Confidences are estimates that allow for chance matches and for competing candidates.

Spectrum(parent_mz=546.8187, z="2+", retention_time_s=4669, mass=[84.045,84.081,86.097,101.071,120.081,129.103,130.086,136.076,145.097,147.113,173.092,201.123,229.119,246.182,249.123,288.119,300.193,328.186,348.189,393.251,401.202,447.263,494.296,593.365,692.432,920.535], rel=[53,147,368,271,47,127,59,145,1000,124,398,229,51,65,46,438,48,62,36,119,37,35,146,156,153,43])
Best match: TADIVVTFVK - 0.99
PTMs: none
Formula: C51H85N11O15
Calculated monoisotopic mass: 1091.6227 Da
Intensity explained: 89%
Cleavages seen: 8 of 9
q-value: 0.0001
Order taken from the database: T1-A2
Peak identities: 147.113 [y1]; 246.182 [y2]; 393.251 [y3]; 494.296 [y4]; 593.365 [y5]; 692.432 [y6]; 920.535 [y8]; 173.092 [b2]; 288.119 [b3]; 401.202 [b4]; 129.103 [y1-H2O]; 130.086 [y1-NH3]; 145.097 [a2]; 201.123 [int(VT)]; 229.119 [int(DI)]; 249.123 [int(TF)]; 300.193 [int(VVT)]; 328.186 [int(DIV)]; 348.189 [int(VTF)]; 447.263 [int(VVTF)]; 84.081 [Imm-K-NH3]; 86.097 [Imm-L/I]; 120.081 [Imm-F]

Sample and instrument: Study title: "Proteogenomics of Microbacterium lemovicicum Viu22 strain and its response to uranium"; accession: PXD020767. Organism: Microbacterium sp. LEw-1055. The sample: strain: Viu22. The peptides result from digestion with trypsin. The mass spectrometer used for acquisition was Q Exactive HF.